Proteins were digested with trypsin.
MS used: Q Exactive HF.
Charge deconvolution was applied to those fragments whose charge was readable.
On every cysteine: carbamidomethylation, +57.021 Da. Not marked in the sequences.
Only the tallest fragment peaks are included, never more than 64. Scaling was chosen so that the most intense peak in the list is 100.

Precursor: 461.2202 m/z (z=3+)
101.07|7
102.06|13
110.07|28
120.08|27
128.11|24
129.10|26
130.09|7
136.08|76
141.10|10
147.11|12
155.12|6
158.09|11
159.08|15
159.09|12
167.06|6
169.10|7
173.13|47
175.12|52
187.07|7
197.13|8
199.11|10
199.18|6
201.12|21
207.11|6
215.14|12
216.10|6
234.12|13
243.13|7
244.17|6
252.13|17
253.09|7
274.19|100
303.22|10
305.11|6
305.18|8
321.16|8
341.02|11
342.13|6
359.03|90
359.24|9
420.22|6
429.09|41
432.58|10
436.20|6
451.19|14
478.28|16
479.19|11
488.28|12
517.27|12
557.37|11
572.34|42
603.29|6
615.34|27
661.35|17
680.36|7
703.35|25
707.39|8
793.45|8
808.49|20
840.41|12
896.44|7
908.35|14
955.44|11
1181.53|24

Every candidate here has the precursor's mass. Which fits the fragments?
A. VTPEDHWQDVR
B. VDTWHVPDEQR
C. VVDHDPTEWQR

Candidate A, VTPEDHWQDVR. Matching the b and y ions to the spectrum gives 8 for A, 1 for B and 1 for C.

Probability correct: 99%
Matched peaks:
101.07 → imm Q
102.06 → imm E
110.07 → imm H
158.09 → y1-NH3
159.09 → imm W
173.13 → a2
175.12 → y1
201.12 → b2
274.19 → y2
342.13 → PED internal
479.19 → PEDH internal
517.27 → y4
703.35 → y5
840.41 → y6
955.44 → y7
1181.53 → y9